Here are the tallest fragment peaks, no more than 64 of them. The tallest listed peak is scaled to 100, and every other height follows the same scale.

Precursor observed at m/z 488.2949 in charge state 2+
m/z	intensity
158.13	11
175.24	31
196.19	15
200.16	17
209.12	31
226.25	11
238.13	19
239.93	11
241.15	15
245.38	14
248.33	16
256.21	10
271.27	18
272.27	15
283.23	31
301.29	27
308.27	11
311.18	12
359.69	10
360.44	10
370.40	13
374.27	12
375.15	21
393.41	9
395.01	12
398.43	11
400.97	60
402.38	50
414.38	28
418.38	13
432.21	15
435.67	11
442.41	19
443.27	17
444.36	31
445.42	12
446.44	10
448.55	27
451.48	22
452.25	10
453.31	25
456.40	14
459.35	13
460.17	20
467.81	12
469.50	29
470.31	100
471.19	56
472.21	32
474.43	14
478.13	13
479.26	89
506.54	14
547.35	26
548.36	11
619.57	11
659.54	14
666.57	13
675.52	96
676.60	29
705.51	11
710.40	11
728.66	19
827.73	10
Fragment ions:
248.33  y2 +TK
448.55  y4 +SL
547.35  y5 +V
675.52  y6 +K
402.38  y7 2+ +K
301.29  b2 +(+57.02)-DK
728.66  b6
283.23  b2-H2O
479.26  precursor-H2O 2+
548.36  y5 isotope
676.60  y6 isotope
Top candidate: (+57.02)-DKKVSLTK
How sure: 0.90
Other possibilities: none
Calculated mass: 974.5760 Da
Source protein: mRNA turnover protein 4 homolog (Mrto4, Q9D0I8)
Position in protein: 7-14
Protein's organism: Mus musculus
Residues whose order the peaks leave open: S5-L6, T7-K8

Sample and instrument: The sample derives from Mus musculus. Experimental condition: strain: Neuro2A; material: anti-FLAG immunoprecipitate from whole cell extract; extract: anti-FLAG affinity purification, SDS-PAGE. The protease used was trypsin. Instrument used: LTQ Orbitrap. Fragments were measured at unit resolution, so match them within 0.5 m/z.